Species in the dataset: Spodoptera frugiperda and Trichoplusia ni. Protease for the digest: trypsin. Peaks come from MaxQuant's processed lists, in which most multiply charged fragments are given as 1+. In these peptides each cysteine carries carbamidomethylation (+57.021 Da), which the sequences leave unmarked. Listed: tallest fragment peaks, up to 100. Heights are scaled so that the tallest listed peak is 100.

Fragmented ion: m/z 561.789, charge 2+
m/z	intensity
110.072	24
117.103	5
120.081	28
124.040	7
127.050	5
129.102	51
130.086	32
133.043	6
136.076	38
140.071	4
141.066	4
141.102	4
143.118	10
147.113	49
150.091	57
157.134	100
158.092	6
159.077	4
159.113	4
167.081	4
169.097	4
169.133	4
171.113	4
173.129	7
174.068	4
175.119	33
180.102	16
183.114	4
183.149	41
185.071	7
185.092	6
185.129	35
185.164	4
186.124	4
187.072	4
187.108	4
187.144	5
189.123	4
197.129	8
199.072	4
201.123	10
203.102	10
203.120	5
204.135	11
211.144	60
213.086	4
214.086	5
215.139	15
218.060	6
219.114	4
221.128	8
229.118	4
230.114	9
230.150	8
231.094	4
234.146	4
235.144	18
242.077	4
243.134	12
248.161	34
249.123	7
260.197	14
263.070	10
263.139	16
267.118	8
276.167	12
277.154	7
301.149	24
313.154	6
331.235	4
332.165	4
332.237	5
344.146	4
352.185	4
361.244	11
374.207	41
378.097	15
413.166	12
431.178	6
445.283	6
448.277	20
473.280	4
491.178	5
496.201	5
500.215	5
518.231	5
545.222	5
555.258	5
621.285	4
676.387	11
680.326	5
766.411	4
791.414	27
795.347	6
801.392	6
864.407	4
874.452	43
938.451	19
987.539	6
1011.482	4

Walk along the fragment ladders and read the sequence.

The precursor is at m/z 561.789, its charge is 2+, and its neutral mass is 1121.563 Da.

y ladder as read from the C-terminus, with water plus a proton (19.018) as the base:
y1 147.113: +128.095 = K
y2 248.161: +101.048 = T
y3 361.244: +113.083 = L/I
y4 448.277: +87.033 = S
y6 676.387: +228.110 = possibly D + L/I, or E + V, or M + P
y7 791.414: +115.027 = D
y8 938.451: +147.037 = M(+15.99)
Remainder from the last y ion to MH+: 184.12 = possibly A + L/I

b series (read from the N-terminus; start 1.007, a proton):
b2 185.129: +184.122 = possibly A + L/I
b3 332.165: +147.036 = M(+15.99)

The steps fix [184.122 Da]M(+15.99)D[228.110 Da]SLTK, where a mass stands for residues that they leave open. I and L are not distinguished.

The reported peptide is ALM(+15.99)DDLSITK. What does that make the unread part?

184.122 = AL (calculated 184.121)
228.110 = DL (calculated 228.111)
Whole peptide: calculated 1121.564 Da, measured 1121.563.

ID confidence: 99%
Fragment annotation: 157.13 a2, 129.10 y1-18, 147.11 y1, 874.45 y8-64, 185.13 b2, 248.16 y2, 130.09 y1-17, 791.41 y7, 448.28 y4, 938.45 y8, 378.10 int. M(+15.99)DD, 676.39 y6, 361.24 y3, 230.15 y2-18, 987.54 y9-64, 431.18 int. DDLS, 491.18 int. LM(+15.99)DD, 344.15 int. DDL, 332.17 b3